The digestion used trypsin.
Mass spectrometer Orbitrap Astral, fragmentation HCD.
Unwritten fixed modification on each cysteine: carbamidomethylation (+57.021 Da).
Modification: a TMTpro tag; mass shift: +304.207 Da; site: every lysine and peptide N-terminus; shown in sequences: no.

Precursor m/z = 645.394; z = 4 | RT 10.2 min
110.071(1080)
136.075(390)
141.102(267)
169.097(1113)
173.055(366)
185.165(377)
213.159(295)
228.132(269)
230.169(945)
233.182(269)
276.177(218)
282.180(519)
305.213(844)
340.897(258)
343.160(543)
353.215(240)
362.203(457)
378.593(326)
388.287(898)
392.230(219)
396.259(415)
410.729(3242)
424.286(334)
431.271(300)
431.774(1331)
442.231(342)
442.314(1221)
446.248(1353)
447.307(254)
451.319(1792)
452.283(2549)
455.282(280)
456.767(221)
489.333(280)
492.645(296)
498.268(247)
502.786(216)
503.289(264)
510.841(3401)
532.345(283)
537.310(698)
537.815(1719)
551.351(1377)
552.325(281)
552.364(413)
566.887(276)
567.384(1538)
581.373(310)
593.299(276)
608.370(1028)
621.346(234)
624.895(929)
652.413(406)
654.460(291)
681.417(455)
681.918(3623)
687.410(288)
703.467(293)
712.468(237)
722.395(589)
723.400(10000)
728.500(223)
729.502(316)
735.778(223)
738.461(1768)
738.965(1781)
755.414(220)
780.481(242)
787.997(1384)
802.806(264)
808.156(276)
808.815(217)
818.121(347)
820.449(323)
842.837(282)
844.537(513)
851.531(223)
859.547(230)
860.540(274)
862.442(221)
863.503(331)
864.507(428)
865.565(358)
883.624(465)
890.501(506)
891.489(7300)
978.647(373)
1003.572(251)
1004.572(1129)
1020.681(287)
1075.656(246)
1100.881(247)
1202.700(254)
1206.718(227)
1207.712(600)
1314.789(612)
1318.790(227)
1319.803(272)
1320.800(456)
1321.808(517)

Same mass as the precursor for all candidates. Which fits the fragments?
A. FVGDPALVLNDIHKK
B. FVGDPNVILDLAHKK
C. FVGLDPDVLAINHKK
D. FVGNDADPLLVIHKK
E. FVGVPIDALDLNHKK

(A)
b and y ions matched in the spectrum: 21 for A, 12 for B, 9 for C, 12 for D and 12 for E.

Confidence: 99%
Annotated peaks: immonium H (110.071); internal PA-CO (141.102); internal PA (169.097); internal GD (173.055); internal LV-CO (185.165); internal LV (213.159); internal LN (228.132); internal PAL (282.180); whole tag (305.213); y(3) 3+ (340.897); internal LND (343.160); y(4) 3+ (378.593); a(1) (424.286); internal VLND (442.231); y(2) 2+ (442.314); y(1) (451.319); b(1) (452.283); y(7) 3+ (492.645); y(3) 2+ (510.841); b(2) (551.351); y(4) 2+ (567.384); b(3) (608.370); y(5) 2+ (624.895); y(6) 2+ (681.918); b(4) (723.400); y(7) 2+ (738.461); y(7) 2+ 13C (738.965); y(8) 2+ (787.997); b(5) (820.449); y(9) 2+ (844.537); y(2) (883.624); b(6) (891.489); b(7) (1004.572); y(3) (1020.681)